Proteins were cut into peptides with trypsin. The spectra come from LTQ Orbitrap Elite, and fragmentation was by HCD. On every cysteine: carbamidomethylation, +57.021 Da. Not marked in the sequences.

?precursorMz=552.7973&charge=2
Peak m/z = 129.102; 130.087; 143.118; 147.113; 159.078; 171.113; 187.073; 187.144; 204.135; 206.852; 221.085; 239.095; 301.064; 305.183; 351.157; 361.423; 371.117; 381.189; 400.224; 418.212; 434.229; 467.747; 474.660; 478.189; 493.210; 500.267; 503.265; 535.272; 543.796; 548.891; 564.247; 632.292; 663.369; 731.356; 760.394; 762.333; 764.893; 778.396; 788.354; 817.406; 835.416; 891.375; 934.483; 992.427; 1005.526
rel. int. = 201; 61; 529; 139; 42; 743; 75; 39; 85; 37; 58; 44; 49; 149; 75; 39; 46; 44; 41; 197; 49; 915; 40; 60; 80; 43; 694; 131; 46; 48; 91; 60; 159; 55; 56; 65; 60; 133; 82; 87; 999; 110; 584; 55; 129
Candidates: {"VAVGDKTETGK": "secure, 99%"}
Modified residues: none
Monoisotopic mass: 1103.5823 Da
Error: -2.0 ppm
Bonds covered: 10 of 10
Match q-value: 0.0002
Marked peaks: y8 = 835.42, y9^2+ = 467.75, b2 = 171.11, y10^2+ = 503.27, y9 = 934.48, a2 = 143.12, y1-H2O = 129.10, y8^2+ = 418.21, y6 = 663.37, y3 = 305.18, y1 = 147.11, y7 = 778.40, y5 = 535.27, y10 = 1005.53, y8-H2O = 817.41, y2 = 204.14, y1-NH3 = 130.09, y7-H2O = 760.39, y4 = 434.23, parent-H2O^2+ = 543.80, y7-NH3^2+ = 381.19, int(TG) = 159.08